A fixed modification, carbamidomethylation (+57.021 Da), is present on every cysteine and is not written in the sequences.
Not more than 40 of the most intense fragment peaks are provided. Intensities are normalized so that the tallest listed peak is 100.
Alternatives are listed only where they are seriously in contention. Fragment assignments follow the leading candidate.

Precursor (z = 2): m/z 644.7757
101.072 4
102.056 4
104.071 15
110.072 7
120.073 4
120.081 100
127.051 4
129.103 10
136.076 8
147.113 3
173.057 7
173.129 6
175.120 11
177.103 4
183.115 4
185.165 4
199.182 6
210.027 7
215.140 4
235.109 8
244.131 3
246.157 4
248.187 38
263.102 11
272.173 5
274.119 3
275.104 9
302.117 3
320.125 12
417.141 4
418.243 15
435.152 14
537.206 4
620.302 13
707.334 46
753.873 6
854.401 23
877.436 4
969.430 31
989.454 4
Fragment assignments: y1 +R (175.120) | y2 +A (246.157) | y4 +AT (418.243) | y6 +SD (620.302) | y7 +S (707.334) | y8 +F (854.401) | y9 +D (969.430) | b2 +DG (173.057) | b3 +F (320.125) | b4 +D (435.152) | b3-H2O (302.117) | b4-H2O (417.141) | int(FS) (235.109) | int(ATA) (244.131) | int(FD) (263.102) | imm(F) (120.081)
Best match: DGFDFSSDATAR (very high, 99%)
Chemical formula: C54H77N15O22; Mass error: +0.1 ppm; Matched intensity: 65%; Bond coverage: 8 of 11; Species: Marchantia polymorpha; Precursor neutral mass: 1287.537 Da

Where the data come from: The sample originates from Marchantia polymorpha. The study sets up miniTurbo-based proximity biotin labelling in the liverwort Marchantia polymorpha, using the plasma membrane SNARE proteins MpSYP12A and MpSYP13B as baits. Streptavidin pulldowns are compared with a Myc co-immunoprecipitation approach to identify candidate interactors of each SNARE. Digested with trypsin. For these measurements the instrument was Q Exactive and fragmentation was done by HCD.